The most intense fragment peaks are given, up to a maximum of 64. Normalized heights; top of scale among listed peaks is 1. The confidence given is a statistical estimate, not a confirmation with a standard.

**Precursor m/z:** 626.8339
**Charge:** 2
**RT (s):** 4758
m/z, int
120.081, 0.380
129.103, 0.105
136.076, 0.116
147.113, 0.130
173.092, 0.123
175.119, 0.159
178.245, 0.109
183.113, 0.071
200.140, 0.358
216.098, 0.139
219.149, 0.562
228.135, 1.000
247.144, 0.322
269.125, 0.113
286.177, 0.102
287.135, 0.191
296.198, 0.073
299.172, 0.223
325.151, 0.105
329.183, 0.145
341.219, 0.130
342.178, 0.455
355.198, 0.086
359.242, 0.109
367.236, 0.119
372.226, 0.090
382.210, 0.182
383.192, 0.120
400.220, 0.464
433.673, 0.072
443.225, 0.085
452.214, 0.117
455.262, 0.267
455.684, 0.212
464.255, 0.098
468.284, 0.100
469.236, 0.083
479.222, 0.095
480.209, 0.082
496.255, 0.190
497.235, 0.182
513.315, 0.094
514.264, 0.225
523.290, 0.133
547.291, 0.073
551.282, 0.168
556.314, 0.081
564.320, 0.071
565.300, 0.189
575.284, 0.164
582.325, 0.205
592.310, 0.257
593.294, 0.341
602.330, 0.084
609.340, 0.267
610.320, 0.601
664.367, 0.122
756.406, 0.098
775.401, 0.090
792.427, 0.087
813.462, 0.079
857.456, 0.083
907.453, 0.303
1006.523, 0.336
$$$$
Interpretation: VFVDQLGEAFK, probability 0.99
Modified residues: none | Elemental formula: C59H89N13O17 | Theoretical neutral mass: 1251.6499 Da | Species: Moorella thermoacetica | Observed mass: 1251.653 Da
Matched peaks: 147.113 y1 +K, 551.282 y5, 664.367 y6 +L, 792.427 y7 +Q, 907.453 y8 +D, 1006.523 y9 +V, 247.144 b2 +VF, 129.103 y1-H2O, 775.401 y7-NH3, 443.225 b4-H2O, 219.149 a2, 299.172 QLG internal, 120.081 F immonium

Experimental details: organism=Moorella thermoacetica ATCC 39073. Experimental condition: strain: ATCC 39073. The peptides come from proteins digested with trypsin. Mass spectrometer: Orbitrap Fusion Lumos. Fragmentation method: HCD.